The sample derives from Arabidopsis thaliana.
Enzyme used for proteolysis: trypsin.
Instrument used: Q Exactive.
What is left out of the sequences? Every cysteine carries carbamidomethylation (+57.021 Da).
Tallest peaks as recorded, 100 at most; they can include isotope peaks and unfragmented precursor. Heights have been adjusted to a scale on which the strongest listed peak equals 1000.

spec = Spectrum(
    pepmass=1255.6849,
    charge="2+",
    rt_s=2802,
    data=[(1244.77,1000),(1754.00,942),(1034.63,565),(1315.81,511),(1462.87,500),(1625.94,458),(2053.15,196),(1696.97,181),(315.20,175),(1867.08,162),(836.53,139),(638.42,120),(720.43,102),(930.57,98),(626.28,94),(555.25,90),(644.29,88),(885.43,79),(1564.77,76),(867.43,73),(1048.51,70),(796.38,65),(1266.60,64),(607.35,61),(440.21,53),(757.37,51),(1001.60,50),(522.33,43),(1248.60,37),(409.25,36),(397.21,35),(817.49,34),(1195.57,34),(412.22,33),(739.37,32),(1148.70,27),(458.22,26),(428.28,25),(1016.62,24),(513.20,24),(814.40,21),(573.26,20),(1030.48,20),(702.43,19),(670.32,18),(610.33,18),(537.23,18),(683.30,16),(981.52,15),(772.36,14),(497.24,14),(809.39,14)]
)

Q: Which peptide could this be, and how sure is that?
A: EGSAIDALGAYFAPIPTPTPIIPAK
Probability: 99%
Could also be: none in contention

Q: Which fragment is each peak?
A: y12 (1244.77), y17 (1754.00), y10 (1034.63), y13 (1315.81), y14 (1462.87), y15 (1625.94), y20 (2053.15), y16 (1696.97), y3 (315.20), y18 (1867.08), y8 (836.53), y6 (638.42), b7-H2O (626.28), b6-H2O (555.25), b7 (644.29), b10 (885.43), b10-H2O (867.43), b11 (1048.51), b9-H2O (796.38), b13 (1266.60), PIPTPT internal (607.35), b5-H2O (440.21), b8 (757.37), PTPII internal (522.33), b13-H2O (1248.60), PIPT internal (409.25), b12 (1195.57), b8-H2O (739.37), b5 (458.22), y4 (428.28), y10-H2O (1016.62), b9 (814.40), b6 (573.26), b11-H2O (1030.48)

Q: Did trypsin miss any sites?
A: It has none.